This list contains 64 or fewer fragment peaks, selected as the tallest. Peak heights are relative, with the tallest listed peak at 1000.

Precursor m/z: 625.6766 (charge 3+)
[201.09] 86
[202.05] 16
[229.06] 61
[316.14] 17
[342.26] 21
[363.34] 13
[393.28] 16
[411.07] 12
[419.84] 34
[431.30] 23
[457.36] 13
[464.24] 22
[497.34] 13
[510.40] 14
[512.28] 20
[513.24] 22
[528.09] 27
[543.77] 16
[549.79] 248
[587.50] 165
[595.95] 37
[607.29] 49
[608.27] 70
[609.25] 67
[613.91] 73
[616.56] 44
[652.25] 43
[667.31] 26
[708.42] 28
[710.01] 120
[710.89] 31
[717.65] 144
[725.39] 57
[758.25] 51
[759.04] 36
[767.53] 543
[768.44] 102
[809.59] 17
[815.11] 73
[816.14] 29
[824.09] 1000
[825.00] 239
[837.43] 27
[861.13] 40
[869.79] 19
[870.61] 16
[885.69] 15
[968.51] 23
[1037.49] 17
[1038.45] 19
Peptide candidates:
1) DLLDDLK[Label:13C(6)15N(2)]SELTGK[Label:13C(6)15N(2)]FEK[Label:13C(6)15N(2)] (prob. 0.99)
PTMs: a heavy SILAC label on K7, a heavy SILAC label on K13 and a heavy SILAC label on K16; Monoisotopic mass: 1874.0099 Da; Error: -1.0 ppm; Intensity explained: 69%; Measured neutral mass: 1874.008 Da; Residues the ladder does not order: D1-L2, S8-E9, T11-K13, F14-E15
Annotated peaks:
[201.09] 86 a2+
[202.05] 16 n/a
[229.06] 61 b2+
[316.14] 17 n/a
[342.26] 21 b3+
[363.34] 13 n/a
[393.28] 16 n/a
[411.07] 12 n/a
[419.84] 34 y7++
[431.30] 23 y3+
[457.36] 13 n/a
[464.24] 22 n/a
[497.34] 13 n/a
[510.40] 14 n/a
[512.28] 20 n/a
[513.24] 22 n/a
[528.09] 27 y9++
[543.77] 16 n/a
[549.79] 248 y14+++
[587.50] 165 y15+++ or y10-NH3++
[595.95] 37 y10++
[607.29] 49 y5-NH3+
[608.27] 70 n/a
[609.25] 67 n/a
[613.91] 73 n/a
[616.56] 44 n/a
[652.25] 43 y11++
[667.31] 26 b6-H2O+
[708.42] 28 y6-NH3+
[710.01] 120 y12++
[710.89] 31 n/a
[717.65] 144 n/a
[725.39] 57 y6+
[758.25] 51 n/a
[759.04] 36 n/a
[767.53] 543 y13++
[768.44] 102 n/a
[809.59] 17 n/a
[815.11] 73 y14-H2O++
[816.14] 29 n/a
[824.09] 1000 y14++
[825.00] 239 n/a
[837.43] 27 n/a
[861.13] 40 b15++
[869.79] 19 n/a
[870.61] 16 n/a
[885.69] 15 n/a
[968.51] 23 n/a
[1037.49] 17 b9+
[1038.45] 19 n/a

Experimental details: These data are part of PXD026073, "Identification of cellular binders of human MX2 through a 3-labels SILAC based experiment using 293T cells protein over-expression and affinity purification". Origin (species): Homo sapiens. The study searches for cellular proteins that bind the interferon-induced antiviral protein MX2 in human 293T cells. Tagged MX2, MX1, the MX2 R11-13A mutant, GFP or GFP fused to the MX2 amino-terminal domain, or empty vector were over-expressed in cells labelled by 3-plex SILAC, affinity purified, pooled and compared by binding protein ratios. Recorded for this sample: strain: 293T; material: cell lysate; extract: streptavidin affinity purification. Peptides were produced with trypsin as the protease. Data were collected on LTQ Orbitrap Velos. Fragments were measured at unit resolution, so match them within 0.5 m/z.